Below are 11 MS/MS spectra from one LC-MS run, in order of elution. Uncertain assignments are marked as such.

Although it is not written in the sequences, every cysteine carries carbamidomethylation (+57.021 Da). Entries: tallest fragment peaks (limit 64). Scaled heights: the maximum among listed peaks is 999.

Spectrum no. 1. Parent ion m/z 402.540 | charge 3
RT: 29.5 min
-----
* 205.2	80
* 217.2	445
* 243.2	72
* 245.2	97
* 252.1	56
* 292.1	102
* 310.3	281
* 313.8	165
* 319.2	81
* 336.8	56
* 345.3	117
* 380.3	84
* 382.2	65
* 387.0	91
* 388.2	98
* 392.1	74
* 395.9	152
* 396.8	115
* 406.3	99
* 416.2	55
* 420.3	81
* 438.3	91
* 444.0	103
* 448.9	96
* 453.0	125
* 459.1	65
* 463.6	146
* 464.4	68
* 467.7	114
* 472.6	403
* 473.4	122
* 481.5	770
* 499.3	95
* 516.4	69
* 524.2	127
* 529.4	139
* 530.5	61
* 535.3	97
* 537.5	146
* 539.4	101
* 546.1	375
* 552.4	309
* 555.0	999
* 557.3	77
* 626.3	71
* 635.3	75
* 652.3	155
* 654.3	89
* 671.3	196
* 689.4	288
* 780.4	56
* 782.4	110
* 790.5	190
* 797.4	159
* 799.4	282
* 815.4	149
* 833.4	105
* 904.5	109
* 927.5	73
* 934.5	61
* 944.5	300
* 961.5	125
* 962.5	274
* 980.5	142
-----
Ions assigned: y9 2+ (555.0), y8 2+ (481.5), a2 (217.2), y4 (552.4), y8-NH3 (944.5), y5 (689.4), y2 (310.3), y6 (790.5), y6 2+ (395.9), y8 (961.5), y7 2+ (453.0), y5 2+ (345.3), y7 (904.5), y4-NH3 (535.3), b2 (245.2), b8 2+ (448.9), b5-H2O (499.3), y3 (438.3), b6 (654.3), y3-H2O (420.3), b4 (416.2)
Top candidate: PFGNTHNKYK
Probability correct: 99%
Calculated monoisotopic mass: 1204.5989 Da
Explained intensity: 48%
Protein match: Creatine kinase M-type (CKM, A0A6J0T6F6)
Residues: 2-11
Protein's organism: Pogona vitticeps

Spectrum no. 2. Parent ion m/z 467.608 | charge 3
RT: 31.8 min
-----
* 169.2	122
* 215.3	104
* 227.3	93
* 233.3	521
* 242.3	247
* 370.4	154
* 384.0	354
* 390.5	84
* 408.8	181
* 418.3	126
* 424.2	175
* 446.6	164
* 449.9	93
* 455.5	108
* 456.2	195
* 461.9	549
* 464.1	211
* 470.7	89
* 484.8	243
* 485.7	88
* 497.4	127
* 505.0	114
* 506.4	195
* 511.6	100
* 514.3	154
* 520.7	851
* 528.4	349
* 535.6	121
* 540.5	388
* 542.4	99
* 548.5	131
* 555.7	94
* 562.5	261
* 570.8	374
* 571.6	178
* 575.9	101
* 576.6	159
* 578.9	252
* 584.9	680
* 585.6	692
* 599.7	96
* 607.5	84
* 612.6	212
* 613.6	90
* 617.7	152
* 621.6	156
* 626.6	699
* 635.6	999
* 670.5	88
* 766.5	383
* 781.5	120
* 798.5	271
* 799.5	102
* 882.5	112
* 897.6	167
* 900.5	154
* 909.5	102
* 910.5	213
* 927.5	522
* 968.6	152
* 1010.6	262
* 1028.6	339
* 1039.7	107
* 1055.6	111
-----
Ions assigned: none made
Top candidate: unidentified

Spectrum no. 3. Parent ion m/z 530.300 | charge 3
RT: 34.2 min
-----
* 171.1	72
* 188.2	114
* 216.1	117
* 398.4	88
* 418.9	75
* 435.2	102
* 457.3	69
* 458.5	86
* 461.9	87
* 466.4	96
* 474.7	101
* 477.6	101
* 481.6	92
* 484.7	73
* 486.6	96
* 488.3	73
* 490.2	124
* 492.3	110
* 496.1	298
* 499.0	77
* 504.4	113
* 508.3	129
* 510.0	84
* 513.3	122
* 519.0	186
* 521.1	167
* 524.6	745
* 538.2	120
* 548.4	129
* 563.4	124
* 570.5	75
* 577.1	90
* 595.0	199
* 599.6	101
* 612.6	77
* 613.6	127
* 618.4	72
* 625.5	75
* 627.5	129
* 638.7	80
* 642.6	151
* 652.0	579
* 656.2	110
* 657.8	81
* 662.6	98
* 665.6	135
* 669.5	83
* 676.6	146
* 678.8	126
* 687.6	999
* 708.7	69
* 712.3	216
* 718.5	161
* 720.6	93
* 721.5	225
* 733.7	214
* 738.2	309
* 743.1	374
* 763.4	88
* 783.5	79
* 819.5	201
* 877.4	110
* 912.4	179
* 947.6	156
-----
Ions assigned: y12 2+ (687.6), precursor-H2O 3+ (524.6), y11 2+ (652.0), y13 2+ (738.2), y7 (819.5), y10 2+ (595.0), y6 (718.5), y8 (947.6), y4 (548.4), b2 (216.1), a2 (188.2), y3 (435.2), y8 2+ (474.7), b12 2+ (657.8), b6-NH3 (625.5)
Top candidate: NTANIQKTGIICKK
Probability correct: 99%
Calculated monoisotopic mass: 1587.8767 Da
Explained intensity: 41%
Protein match: Myosin-binding protein C, fast-type isoform X1 (MYBPC2, A0A6J0UT60)
Residues: 1025-1038
Protein's organism: Pogona vitticeps

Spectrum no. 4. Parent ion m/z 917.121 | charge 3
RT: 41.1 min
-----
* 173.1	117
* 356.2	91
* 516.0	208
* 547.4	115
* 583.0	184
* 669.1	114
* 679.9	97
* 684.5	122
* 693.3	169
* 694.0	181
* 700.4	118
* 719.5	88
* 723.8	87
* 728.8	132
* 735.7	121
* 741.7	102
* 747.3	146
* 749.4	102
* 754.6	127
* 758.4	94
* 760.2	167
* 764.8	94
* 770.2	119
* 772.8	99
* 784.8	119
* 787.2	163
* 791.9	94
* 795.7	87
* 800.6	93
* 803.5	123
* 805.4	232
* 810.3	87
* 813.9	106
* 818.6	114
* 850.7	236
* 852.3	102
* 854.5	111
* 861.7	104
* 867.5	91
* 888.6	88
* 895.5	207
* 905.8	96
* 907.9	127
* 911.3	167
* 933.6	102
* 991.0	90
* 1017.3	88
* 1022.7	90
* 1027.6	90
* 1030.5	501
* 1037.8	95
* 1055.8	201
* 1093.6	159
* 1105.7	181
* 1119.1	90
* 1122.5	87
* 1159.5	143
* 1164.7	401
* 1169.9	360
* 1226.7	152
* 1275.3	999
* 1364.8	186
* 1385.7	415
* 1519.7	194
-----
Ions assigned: y24 2+ (1275.3), y10 (1030.5), y13 (1385.7), y22 2+ (1169.9), y8 (805.4), y10 2+ (516.0), b13 (1364.8), y21 2+ (1105.7), y13 2+ (693.3), precursor-H2O 3+ (911.3), y23 2+ (1226.7), y11 (1159.5), y14 2+ (728.8), y13-H2O 2+ (684.5), y7-H2O (700.4), a2 (173.1), y15 2+ (764.8)
Top candidate: TVPIEVNQRGQAAPEEPQSSAAAENR
Probability correct: 99%
Calculated monoisotopic mass: 2748.3427 Da
Explained intensity: 42%
Protein match: Stress-induced protein 1-like (LOC110090600, A0ABM5ELZ5)
Residues: 154-179
Protein's organism: Pogona vitticeps

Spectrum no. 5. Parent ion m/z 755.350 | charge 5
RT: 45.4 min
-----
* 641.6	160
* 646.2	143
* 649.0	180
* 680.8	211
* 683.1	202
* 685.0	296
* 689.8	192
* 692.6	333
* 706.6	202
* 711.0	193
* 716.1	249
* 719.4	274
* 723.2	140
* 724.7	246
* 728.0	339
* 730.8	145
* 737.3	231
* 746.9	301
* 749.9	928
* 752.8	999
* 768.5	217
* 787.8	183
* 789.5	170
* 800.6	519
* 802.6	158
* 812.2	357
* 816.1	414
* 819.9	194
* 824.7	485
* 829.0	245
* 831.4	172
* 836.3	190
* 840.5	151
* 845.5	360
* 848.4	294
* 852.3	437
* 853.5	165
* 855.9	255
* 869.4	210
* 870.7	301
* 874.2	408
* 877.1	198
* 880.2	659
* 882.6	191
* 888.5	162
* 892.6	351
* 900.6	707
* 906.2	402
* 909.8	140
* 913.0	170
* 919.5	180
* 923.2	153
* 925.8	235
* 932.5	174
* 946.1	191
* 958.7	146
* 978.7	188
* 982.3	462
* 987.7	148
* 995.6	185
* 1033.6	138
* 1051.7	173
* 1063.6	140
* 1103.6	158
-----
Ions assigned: y16 2+ (900.6), y14 2+ (800.6), b15 2+ (824.7), y17 2+ (982.3), b16 2+ (906.2), y12 2+ (692.6), y6 (768.5), y8 (995.6), b17 2+ (987.7), y18 2+ (1063.6)
Top candidate: QKHLENITSPPDSEAYYAETDSDADNIAQEKHR
Probability correct: 90%
Calculated monoisotopic mass: 3771.7249 Da
Explained intensity: 21%
Protein match: Synaptopodin 2-like protein (SYNPO2L, A0A6J0TH30)
Residues: 146-178
Protein's organism: Pogona vitticeps

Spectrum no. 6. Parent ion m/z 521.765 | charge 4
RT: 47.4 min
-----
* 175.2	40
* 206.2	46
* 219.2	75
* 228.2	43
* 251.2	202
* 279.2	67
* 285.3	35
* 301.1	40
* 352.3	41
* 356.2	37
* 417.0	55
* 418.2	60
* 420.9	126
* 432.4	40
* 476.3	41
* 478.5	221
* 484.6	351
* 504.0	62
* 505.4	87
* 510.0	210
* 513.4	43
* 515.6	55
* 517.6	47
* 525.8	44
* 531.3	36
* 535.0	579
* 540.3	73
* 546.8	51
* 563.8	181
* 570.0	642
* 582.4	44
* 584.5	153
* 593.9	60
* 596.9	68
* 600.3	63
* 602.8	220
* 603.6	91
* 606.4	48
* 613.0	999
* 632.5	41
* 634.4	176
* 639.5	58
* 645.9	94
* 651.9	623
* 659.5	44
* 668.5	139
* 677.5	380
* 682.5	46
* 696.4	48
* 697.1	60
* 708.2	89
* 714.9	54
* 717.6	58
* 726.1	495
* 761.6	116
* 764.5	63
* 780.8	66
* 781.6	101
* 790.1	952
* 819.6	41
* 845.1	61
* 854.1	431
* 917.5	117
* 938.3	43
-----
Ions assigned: y10 2+ (613.0), y14 2+ (790.1), y15 3+ (570.0), y17 3+ (651.9), y8 2+ (535.0), y12 2+ (726.1), y15 2+ (854.1), y11 2+ (677.5), y12 3+ (484.6), y7 2+ or y12-H2O 3+ (478.5), y16 3+ (602.8), a2 (251.2), b6 (634.4), y9 2+ (584.5), y11-H2O 2+ (668.5), y6 2+ (420.9), b9 (917.5), y13 2+ (761.6), b2 (279.2), y1 (175.2)
Top candidate: MFVKGAPEGVIDRCSYVR
Probability correct: 99%
Calculated monoisotopic mass: 2083.0343 Da
Explained intensity: 72%
Protein match: Calcium-transporting ATPase (ATP2A1, A0ABM5GSL3)
Residues: 512-529
Protein's organism: Pogona vitticeps

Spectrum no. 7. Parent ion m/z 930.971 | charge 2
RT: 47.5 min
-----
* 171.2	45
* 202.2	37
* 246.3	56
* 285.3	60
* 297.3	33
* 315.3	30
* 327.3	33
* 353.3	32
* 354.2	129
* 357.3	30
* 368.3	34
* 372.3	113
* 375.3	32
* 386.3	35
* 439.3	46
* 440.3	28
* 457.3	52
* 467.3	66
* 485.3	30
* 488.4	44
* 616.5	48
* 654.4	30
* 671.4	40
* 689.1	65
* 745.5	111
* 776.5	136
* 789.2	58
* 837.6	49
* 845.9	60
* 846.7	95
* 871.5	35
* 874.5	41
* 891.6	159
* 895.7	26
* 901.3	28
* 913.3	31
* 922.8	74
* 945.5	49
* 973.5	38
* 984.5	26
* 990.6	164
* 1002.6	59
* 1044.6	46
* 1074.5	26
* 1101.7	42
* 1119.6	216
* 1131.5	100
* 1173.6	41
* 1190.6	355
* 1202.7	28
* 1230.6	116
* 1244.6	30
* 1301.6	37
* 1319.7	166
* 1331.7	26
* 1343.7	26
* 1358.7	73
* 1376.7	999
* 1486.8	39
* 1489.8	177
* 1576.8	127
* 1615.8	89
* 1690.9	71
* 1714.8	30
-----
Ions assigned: y12 (1376.7), y10 (1190.6), y9 (1119.6), y13 (1489.8), y11 (1319.7), y8 (990.6), y7 (891.6), y6 (776.5), b4-H2O (354.2), y14 (1576.8), b4 (372.3), y13 2+ (745.5), b15 (1615.8), y12-H2O (1358.7), y15 (1690.9), b5-H2O (467.3), y12 2+ (689.1), y15 2+ (845.9), b3 (285.3), y2 (246.3), a5 (457.3), y5 (616.5), b2 (171.2), y4 (488.4), y9-H2O (1101.7), y10-NH3 (1173.6), y7-NH3 (874.5), b7 (671.4), b14 (1486.8), y8-NH3 (973.5), y11-H2O (1301.6), b9 (871.5), y3 (375.3), b16 (1714.8), y3-H2O (357.3), b7-NH3 (654.4), b5 (485.3), y16 2+ (895.7)
Top candidate: AVNSLGEAEVDCKLEVK
Probability correct: 99%
Calculated monoisotopic mass: 1859.9299 Da
Explained intensity: 78%
Protein match: Myosin-binding protein C, slow-type isoform X1 (MYBPC1, A0A6J0U5T7)
Residues: 1193-1209
Protein's organism: Pogona vitticeps

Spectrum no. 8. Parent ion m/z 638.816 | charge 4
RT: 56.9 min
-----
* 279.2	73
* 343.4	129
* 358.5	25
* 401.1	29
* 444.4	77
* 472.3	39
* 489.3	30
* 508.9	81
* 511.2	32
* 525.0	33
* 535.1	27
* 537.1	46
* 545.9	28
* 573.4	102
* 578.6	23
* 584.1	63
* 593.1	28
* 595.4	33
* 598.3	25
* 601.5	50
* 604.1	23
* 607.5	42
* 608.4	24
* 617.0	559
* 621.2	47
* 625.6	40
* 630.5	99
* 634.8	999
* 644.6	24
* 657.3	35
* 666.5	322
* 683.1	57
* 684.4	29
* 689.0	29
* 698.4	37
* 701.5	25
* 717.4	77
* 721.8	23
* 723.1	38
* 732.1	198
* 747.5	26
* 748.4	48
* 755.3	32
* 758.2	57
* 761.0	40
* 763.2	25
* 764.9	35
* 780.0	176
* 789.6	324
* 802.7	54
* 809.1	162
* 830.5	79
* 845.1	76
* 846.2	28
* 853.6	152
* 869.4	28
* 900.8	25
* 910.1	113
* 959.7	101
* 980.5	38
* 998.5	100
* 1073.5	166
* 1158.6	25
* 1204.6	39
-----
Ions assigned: y11 2+ (617.0), y14 2+ (789.6), y12 2+ (666.5), y13 2+ (732.1), y21 3+ (780.0), b10-NH3 (1073.5), y22 3+ (809.1), y15 2+ (853.6), y6 2+ (343.4), y16 2+ (910.1), y10 2+ (573.4), y17 2+ (959.7), y9-H2O (998.5), y9 2+ (508.9), b8-NH3 (830.5), b7-NH3 (717.4), y4 (472.3)
Top candidate: QSGSFKVLQDMVSEESDGRPVTR
Probability correct: 99%
Calculated monoisotopic mass: 2551.2337 Da
Explained intensity: 51%
Protein match: PDZ and LIM domain protein 3 (PDLIM3, A0A6J0UD35)
Residues: 249-271
Protein's organism: Pogona vitticeps

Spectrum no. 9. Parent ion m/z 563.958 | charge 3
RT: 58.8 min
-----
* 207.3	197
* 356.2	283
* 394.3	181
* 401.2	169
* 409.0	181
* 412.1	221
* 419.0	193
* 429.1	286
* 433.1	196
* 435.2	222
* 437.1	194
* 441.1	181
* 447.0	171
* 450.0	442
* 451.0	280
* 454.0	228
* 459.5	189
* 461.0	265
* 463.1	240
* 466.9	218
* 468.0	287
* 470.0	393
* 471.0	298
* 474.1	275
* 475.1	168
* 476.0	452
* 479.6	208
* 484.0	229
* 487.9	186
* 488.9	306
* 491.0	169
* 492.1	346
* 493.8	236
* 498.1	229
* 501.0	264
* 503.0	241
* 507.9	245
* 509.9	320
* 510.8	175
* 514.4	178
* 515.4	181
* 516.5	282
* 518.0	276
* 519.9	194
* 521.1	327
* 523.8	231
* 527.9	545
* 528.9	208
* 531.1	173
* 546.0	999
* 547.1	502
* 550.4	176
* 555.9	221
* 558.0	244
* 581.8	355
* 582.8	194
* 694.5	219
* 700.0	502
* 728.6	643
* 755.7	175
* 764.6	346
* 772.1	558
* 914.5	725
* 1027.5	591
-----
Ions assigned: y7 (914.5), y13 2+ (728.6), y8 (1027.5), y14 2+ (772.1), y12 2+ (700.0), precursor-H2O 3+ (558.0), y5 or b13 2+ (694.5), y8 2+ (514.4), b6 (550.4), y3-NH3 (401.2)
Top candidate: FSGGSNILGYYIDKR
Probability correct: 99%
Calculated monoisotopic mass: 1688.8522 Da
Explained intensity: 22%
Protein match: Myomesin-2 (MYOM2, A0A6J0SPQ0)
Residues: 728-742
Protein's organism: Pogona vitticeps

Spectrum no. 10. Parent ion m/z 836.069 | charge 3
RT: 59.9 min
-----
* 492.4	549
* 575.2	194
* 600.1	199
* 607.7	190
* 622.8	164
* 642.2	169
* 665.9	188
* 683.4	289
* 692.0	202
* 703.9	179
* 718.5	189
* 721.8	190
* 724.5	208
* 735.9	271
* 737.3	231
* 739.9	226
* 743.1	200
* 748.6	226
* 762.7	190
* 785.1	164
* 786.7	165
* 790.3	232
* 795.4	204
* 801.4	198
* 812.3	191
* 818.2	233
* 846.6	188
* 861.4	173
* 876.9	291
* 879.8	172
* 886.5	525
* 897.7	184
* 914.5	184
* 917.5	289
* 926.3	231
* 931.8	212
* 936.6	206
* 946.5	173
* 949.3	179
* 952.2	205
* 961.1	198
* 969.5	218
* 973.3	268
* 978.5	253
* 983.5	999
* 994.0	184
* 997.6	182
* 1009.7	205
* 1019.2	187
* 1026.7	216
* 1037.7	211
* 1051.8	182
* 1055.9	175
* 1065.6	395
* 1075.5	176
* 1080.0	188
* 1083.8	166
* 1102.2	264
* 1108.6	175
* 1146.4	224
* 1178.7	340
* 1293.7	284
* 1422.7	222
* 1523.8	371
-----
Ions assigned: y9 (983.5), y9 2+ (492.4), y8 (886.5), b8 (1065.6), b12 (1523.8), b9 (1178.7), b10 (1293.7), b16 2+ (973.3), b11 (1422.7), b7 (936.6), y11 2+ (607.7), b12 2+ (762.7), y6 (718.5)
Top candidate: TYRWLDTELDETPPARPVTDM
Probability correct: 99%
Calculated monoisotopic mass: 2505.1846 Da
Explained intensity: 31%
Protein match: NADH dehydrogenase [ubiquinone] 1 alpha subcomplex subunit 9, mitochondrial (NDUFA9, A0A6J0V008)
Residues: 360-380
Protein's organism: Pogona vitticeps

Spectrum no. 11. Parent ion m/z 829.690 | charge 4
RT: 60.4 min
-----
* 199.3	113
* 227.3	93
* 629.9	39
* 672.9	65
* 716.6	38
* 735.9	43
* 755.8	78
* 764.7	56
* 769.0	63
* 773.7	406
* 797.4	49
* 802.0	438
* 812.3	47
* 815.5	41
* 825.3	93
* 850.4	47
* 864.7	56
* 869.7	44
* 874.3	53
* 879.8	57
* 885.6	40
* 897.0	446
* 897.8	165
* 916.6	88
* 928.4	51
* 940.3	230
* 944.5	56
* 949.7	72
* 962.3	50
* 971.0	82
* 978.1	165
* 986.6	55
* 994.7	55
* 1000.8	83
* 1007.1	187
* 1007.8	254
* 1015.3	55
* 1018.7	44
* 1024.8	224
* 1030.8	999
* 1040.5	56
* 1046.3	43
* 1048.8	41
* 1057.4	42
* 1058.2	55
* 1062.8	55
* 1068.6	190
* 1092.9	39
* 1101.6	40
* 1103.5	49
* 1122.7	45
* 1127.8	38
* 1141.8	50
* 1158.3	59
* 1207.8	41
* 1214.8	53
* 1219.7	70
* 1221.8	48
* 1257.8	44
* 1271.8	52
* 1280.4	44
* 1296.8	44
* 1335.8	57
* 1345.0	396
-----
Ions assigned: y26 3+ (1030.8), y22 3+ (897.0), y22 2+ (1345.0), y27 3+ (1068.6), y25 3+ (1007.1), y24 3+ (978.1), a2 (199.3), precursor-H2O 4+ (825.3), b2 (227.3), b24 3+ (916.6), b25 3+ (971.0), y10 (1219.7), y19 2+ (1158.3), y20 2+ (1214.8), y9 (1122.7), y18 2+ (1101.6)
Top candidate: ILASDKPYILADELRRELPPEQAQYCVK
Probability correct: 99%
Calculated monoisotopic mass: 3314.7333 Da
Explained intensity: 45%
Protein match: Alpha-actinin-2 isoform X1 (ACTN2, A0A6J0T6C4)
Residues: 838-865
Protein's organism: Pogona vitticeps

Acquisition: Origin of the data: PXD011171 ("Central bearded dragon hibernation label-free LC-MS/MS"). The sample was prepared from Pogona vitticeps. Cleaved with trypsin. Instrument for these spectra: Orbitrap Fusion Lumos. Fragment masses are of low resolution, good to about 0.5 m/z.